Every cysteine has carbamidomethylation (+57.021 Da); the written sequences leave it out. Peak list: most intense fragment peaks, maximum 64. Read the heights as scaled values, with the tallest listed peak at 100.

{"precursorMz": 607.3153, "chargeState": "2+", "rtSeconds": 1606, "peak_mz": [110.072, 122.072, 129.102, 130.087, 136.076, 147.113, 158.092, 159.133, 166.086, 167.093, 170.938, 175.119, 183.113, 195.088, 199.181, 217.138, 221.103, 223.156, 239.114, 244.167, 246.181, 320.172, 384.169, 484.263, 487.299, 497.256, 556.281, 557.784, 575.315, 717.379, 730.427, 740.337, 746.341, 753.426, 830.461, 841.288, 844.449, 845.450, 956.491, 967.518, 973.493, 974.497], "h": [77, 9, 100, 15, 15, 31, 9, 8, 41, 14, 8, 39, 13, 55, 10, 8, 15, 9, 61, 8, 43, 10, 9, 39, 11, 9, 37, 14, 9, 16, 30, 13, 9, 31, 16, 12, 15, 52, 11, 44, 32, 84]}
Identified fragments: 147.113 y1 +K | 246.181 y2 +V | 717.379 y6 | 830.461 y7 +L | 967.518 y8 +H | 484.263 y8++ | 557.784 y9++ +M(ox) | 384.169 b3 +VM(ox)H | 497.256 b4 +L | 740.337 b6 +QD | 129.102 y1-H2O | 130.087 y1-NH3 | 183.113 b2-CH4SO | 320.172 b3-CH4SO | 575.315 parent-CH4SO++ | 110.072 immonium H
Candidate: VM(ox)HLQDVEVK
Confidence: 99%
Next best: none in contention
Calculated mass: 1212.6173 Da | Matched intensity: 42% | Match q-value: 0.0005 | Taxon: Homo sapiens | Residues whose order the peaks leave open: Q5-D6, V7-E8

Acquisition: Sample conditions: material: SDS-PAGE gel band of immunoprecipitate; treatment: immunoprecipitation with monoclonal antibody; extract: antibody pull-down, in-gel digest. Cleaved with trypsin. Method used for fragmentation: HCD.